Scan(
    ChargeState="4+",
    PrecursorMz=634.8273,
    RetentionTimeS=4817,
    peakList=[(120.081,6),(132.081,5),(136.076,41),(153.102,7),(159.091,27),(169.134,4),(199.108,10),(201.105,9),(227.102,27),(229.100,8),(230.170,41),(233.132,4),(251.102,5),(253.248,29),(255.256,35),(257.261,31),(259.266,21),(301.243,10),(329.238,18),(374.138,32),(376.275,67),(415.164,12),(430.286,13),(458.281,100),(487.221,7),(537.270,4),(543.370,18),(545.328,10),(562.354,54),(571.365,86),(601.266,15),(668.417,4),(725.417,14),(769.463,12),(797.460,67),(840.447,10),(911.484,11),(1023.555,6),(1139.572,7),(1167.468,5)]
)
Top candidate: [+229.1629]-VEIPEPEM[+15.9949]INPMADYWK[+229.1629], 0.85; or [+229.1629]-VEIPEPEMINPM[+15.9949]ADYWK[+229.1629], 0.15
Too few site-determining ions to place the modification firmly.
Modifications: a TMT 6/10/11-plex tag on the N-terminus, oxidation on M8 and a TMT 6/10/11-plex tag on K17
Theoretical neutral mass: 2535.2795 Da
Explained intensity: 82%
Backbone bonds with an ion: 12 of 16
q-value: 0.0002
Protein's organism: Pisum sativum
Observed mass: 2535.280 Da
Residues whose order the peaks leave open: P6-E7, M8-N10, P11-M12
Peak identities, assuming the first: {"imm Y": 136.076, "imm W": 159.091, "int(PE-CO)": 199.108, "int(PM-CO)": 201.105, "int(PE)": 227.102, "int(PM)": 229.100, "tag ion": 230.170, "a1": 301.243, "b1": 329.238, "int(PEM[+15.9949])": 374.138, "y1": 376.275, "int(PMAD)": 415.164, "a2": 430.286, "b2": 458.281, "int(PEM[+15.9949]I)": 487.221, "a3": 543.370, "y2-NH3": 545.328, "y2": 562.354, "b3": 571.365, "int(PEM[+15.9949]IN)": 601.266, "b4": 668.417, "y3": 725.417, "a5": 769.463, "b5": 797.460, "y4": 840.447, "y5": 911.484, "b7": 1023.555, "y7": 1139.572}

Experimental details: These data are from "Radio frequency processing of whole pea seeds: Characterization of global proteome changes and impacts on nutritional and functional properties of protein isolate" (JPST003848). Biological source: Lathyrus oleraceus subsp. oleraceus. Sample conditions: material: seed protein isolate. Proteolytic enzyme: trypsin. Data were collected on Q Exactive.